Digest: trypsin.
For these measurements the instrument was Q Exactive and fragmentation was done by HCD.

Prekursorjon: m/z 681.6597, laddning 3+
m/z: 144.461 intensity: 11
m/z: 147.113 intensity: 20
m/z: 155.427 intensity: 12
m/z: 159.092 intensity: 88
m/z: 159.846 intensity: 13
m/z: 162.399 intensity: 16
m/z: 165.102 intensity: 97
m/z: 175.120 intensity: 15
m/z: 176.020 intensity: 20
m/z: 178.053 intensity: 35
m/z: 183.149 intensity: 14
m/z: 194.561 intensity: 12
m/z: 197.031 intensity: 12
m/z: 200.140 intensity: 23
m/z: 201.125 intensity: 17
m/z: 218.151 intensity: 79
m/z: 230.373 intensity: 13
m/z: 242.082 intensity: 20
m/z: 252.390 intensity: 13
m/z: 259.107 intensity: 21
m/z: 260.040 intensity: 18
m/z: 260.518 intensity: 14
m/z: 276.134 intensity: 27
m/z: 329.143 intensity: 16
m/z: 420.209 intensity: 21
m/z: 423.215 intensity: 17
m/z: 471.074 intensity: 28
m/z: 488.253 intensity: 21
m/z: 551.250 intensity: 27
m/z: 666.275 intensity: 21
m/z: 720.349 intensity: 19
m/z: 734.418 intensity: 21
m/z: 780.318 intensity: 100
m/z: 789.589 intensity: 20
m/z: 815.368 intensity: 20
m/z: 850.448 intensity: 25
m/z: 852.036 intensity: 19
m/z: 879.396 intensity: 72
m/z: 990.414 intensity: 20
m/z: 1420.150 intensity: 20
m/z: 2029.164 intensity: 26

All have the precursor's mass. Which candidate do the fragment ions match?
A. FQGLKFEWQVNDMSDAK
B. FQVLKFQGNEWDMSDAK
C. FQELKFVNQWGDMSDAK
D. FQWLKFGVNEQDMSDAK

Candidate A.

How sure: 99%
Peak annotations: y1 147.113 | imm(W) 159.092 | y2-18 200.140 | y2-17 201.125 | y2 218.151 | b2-17 259.107 | b2 276.134 | int(VND) 329.143 | y4 420.209 | y5 551.250 | y6 666.275 | y7 780.318 | b7 850.448 | y8 879.396 | y9-17 990.414